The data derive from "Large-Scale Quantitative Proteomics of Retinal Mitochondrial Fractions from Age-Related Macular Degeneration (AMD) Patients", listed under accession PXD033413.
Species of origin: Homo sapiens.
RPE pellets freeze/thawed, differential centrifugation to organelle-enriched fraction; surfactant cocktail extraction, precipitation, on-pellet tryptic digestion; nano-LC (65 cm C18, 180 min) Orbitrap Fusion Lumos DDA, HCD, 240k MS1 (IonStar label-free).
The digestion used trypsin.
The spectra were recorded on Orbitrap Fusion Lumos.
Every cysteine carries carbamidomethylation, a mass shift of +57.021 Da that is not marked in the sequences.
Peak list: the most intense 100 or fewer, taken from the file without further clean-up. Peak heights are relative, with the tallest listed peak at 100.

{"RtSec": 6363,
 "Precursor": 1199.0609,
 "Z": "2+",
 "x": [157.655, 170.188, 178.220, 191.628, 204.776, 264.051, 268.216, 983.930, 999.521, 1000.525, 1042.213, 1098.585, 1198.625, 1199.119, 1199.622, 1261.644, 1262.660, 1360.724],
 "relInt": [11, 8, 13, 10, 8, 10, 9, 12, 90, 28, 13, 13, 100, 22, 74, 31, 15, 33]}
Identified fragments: y10 at 999.52; y10 isotope at 1000.53; y11 at 1098.59; y12 at 1261.64; y13 at 1360.72
Best match: DFSDEEQSVVYVPGISAEGNVR (weak)
Neutral mass: 2396.107 Da